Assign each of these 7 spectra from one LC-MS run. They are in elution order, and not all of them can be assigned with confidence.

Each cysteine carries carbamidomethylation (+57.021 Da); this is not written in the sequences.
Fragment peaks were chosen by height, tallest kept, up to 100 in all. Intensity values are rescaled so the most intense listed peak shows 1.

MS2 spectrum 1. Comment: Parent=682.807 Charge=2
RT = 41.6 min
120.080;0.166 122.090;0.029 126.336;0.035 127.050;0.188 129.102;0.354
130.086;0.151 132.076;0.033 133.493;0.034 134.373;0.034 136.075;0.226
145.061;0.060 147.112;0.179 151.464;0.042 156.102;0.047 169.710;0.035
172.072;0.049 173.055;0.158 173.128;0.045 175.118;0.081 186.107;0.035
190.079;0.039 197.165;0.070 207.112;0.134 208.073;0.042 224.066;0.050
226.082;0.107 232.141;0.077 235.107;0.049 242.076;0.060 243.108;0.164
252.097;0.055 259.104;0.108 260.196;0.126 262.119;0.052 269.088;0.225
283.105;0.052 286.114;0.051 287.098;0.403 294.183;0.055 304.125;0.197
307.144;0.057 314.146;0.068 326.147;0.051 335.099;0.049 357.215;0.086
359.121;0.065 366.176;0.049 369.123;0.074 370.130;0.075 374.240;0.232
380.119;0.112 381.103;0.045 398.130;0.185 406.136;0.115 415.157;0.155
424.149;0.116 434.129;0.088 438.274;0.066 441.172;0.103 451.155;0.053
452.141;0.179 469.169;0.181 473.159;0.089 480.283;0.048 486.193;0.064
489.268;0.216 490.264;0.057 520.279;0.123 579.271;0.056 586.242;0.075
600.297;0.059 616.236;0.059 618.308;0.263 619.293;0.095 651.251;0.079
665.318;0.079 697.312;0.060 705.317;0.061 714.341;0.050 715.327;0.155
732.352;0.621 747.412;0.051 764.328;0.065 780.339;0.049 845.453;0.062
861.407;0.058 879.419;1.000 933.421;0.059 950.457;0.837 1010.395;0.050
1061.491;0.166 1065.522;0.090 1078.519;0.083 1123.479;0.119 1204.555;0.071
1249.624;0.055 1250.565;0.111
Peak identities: y7 879.419; y8 950.457; y6 732.352; b3 287.098; y1-H2O 129.102; y5 618.308; y3 374.240; b3-H2O 269.088; y4 489.268; b4-NH3 398.130; b5-NH3 469.169; y1 147.112; imm(F) 120.080; y9-NH3 1061.491; int. NQ 243.108; b2 173.055; b4 415.157; y6-NH3 715.327; y1-NH3 130.086; y2 260.196; a3 259.104; int. NEDN 473.159; y3-NH3 357.215; y9 1078.519; int. NQA 314.146; int. NED 359.121; b5 486.193; a2 145.061; y5-H2O 600.297; b6-NH3 616.236; y7-H2O 861.407; int. FN 262.119; y6-H2O 714.341; int. GN 172.072
Peptide: N[+0.9840]GNQAFNEDNLK
How sure: leaning, 75%
Runners-up: NGN[+0.9840]QAFNEDNLK [doubtful, 20%]
Protein match: Ragulator complex protein LAMTOR2 (LAMTOR2, Q9Y2Q5)
Residues: 59-70

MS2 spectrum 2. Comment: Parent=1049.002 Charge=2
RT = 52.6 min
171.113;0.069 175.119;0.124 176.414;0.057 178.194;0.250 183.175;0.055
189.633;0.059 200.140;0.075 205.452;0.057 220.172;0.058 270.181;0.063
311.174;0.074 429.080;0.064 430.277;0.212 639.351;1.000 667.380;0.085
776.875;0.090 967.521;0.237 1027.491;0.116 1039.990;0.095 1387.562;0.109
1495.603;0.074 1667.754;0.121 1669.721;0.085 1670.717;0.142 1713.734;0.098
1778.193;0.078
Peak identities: y12^2+ 639.351; y9 967.521; y4 430.277; y1 175.119; p-H2O^2+ 1039.990; y14^2+ 776.875
Peptide: TLTNDCDPGRPPEVDAALR
How sure: fairly confident, 90%
Runners-up: none close
Protein match: Arylsulfatase D (ARSD, P51689)
Residues: 179-197
Residues whose order the peaks leave open: T1-D5, C6-D7, P8-R10, P11-D15, A16-L18

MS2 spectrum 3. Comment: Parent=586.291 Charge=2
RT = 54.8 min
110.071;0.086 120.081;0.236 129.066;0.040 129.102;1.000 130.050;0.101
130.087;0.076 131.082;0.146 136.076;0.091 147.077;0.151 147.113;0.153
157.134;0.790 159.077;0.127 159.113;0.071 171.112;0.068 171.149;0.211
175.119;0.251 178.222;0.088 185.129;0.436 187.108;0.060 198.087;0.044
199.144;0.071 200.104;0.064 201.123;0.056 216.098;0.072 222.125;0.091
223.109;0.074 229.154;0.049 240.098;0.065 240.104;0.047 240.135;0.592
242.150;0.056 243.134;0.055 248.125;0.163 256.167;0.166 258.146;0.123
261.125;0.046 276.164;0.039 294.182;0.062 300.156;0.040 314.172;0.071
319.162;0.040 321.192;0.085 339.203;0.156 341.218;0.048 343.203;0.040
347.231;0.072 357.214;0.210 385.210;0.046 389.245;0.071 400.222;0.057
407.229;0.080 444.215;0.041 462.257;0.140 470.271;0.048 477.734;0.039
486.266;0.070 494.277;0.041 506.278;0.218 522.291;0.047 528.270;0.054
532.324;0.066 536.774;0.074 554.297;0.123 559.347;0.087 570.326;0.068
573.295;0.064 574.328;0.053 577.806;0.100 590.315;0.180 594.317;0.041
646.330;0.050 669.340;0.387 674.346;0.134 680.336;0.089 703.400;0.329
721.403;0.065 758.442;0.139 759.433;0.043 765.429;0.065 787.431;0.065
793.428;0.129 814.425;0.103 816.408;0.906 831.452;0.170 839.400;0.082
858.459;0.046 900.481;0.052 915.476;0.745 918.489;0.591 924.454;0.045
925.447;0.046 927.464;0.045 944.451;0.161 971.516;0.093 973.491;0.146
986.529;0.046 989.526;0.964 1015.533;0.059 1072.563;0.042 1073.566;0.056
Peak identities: y2 248.125; y1 147.077; b8 793.428; y1-NH3 130.050; b7 680.336; imm(H) 110.071; a8 765.429; b2 201.123; b9 924.454; b5 494.277; y1-H2O 129.066
Peptide: SIHGVGELMTQ
How sure: tentative, 60%
Runners-up: something unlisted [tentative, 40%]

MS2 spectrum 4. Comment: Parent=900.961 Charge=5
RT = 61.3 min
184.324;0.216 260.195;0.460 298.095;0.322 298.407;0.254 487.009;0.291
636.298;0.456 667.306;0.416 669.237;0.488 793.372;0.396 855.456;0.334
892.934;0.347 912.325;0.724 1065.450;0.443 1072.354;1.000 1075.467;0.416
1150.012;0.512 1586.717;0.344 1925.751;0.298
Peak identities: b8 1072.354; b7 912.325; y20^2+ 1150.012; b5 669.237; y2 260.195; y5 636.298; b2 298.095
Peptide: HCNQEQDCPDGSDEAGCLQGLNECLHNNGGCSHICTDLK isolated at M+1
How sure: tentative, 55%
Runners-up: something unlisted [tentative, 45%]

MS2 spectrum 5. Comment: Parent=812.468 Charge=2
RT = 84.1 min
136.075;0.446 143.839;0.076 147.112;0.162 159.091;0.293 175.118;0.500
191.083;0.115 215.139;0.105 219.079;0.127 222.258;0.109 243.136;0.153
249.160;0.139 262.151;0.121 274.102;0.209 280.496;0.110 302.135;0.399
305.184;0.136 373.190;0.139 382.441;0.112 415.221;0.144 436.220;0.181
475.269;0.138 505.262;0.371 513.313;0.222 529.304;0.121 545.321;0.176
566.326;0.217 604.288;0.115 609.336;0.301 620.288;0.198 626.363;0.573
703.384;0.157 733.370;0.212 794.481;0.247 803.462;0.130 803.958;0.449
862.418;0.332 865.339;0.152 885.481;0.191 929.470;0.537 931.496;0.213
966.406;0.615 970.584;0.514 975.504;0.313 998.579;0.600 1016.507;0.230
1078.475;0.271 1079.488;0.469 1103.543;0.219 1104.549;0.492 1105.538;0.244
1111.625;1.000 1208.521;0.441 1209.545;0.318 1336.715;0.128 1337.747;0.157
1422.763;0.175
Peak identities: y10 1111.625; b9 998.579; y6 626.363; a9 970.584; y1 175.118; p-NH3^2+ 803.958; y6-NH3 609.336; b5 513.313; b8 885.481; y12-NH3 1337.747; p-H2O^2+ 803.462; b13 1336.715; y5 529.304
Peptide: VGISRPFQIPPGSLR
How sure: fairly confident, 90%
Runners-up: none close
Protein match: Inositol polyphosphate 5-phosphatase K (INPP5K, Q9BT40)
Residues: 423-437
Residues whose order the peaks leave open: V1-R5, P6-Q8, P11-S13

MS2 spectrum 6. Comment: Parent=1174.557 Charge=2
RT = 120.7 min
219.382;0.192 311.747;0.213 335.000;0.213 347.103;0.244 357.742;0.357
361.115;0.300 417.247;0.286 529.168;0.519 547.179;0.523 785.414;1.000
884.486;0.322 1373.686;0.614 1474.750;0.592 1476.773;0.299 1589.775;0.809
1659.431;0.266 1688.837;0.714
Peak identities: y7 785.414; y15 1589.775; y16 1688.837; y13 1373.686; y14 1474.750; b5 547.179; b5-H2O 529.168; y8 884.486; int. CEA 361.115; y3 417.247; b3 347.103
Peptide: EGCEAIVDTGTSLMVGPVDE[+14.0157]VR
How sure: doubtful, 30%
Runners-up: EGCEAIVDTGTSLMVGPVDEVR[+14.0157] [doubtful, 10%]; something unlisted [tentative, 60%]

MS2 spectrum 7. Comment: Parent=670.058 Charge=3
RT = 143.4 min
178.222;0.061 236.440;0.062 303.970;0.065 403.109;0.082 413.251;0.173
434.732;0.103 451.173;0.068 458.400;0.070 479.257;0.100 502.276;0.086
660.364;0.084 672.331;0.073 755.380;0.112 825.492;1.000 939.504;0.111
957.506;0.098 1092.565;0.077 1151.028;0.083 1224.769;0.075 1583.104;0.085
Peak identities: y7 825.492; y7^2+ 413.251; b8-H2O 755.380; b10-H2O 939.504; b10 957.506; y4 502.276; b7 672.331
Peptide: TM[+15.9949]GPIGVTLALLPLLQQAR
How sure: tentative, 60%
Runners-up: something unlisted [tentative, 40%]

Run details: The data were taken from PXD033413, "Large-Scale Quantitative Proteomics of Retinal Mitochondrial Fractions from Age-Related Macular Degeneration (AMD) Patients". The material is from Homo sapiens. Recorded for this sample: material: retinal pigment epithelium, organelle-enriched fraction; clinical group: no AMD (Minnesota Grading System stage 1). Protein digestion was performed with trypsin. Spectra were acquired on Orbitrap Fusion Lumos.